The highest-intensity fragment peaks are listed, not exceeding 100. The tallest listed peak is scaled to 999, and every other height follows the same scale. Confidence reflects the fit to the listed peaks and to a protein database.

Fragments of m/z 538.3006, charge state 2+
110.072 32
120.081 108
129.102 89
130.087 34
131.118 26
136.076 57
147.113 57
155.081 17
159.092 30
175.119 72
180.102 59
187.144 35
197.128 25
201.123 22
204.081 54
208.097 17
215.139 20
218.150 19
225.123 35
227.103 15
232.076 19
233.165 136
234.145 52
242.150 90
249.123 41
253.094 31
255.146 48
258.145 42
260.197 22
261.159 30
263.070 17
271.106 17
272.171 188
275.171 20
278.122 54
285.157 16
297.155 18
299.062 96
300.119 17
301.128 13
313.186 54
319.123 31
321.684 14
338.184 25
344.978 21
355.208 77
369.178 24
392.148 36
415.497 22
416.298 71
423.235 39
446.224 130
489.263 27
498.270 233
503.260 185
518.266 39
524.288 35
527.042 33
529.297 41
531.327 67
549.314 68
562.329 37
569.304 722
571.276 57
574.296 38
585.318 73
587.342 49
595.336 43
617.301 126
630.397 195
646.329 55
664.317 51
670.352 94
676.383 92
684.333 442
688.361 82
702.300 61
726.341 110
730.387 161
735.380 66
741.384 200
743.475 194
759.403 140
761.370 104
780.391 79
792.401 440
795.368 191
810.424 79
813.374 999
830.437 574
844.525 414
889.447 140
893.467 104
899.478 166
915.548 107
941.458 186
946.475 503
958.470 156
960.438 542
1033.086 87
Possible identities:
  C(cam)ATLVDKLR, fairly confident, 90%
Theoretical neutral mass: 1074.5856 Da; Precursor mass error: +1.0 ppm; Explained intensity: 11%; Protein: 40S ribosomal protein S15 (PPAR00522_LOCUS2500, A0A7S0UPX5); Protein positions: 64-72; Measured neutral mass: 1074.587 Da; Order not fixed by the main ion series: K7-L8
Peaks accounted for: 175.119 = y1 | 204.081 = a2 | 232.076 = b2 | 416.298 = y3 | 529.297 = p-18(2+) | 531.327 = y4 | 630.397 = y5 | 743.475 = y6 | 844.525 = y7 | 915.548 = y8

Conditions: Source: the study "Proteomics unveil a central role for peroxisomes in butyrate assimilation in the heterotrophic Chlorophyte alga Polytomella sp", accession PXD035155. The biological material was derived from Polytomella sp. SAG 198.80. Conditions of this sample: strain: SAG 198.80; material: cells; medium: HBP medium with butyrate (1 gC/L); time: exponential growth phase. Proteins were cut into peptides with trypsin. The mass spectrometer was Q Exactive HF.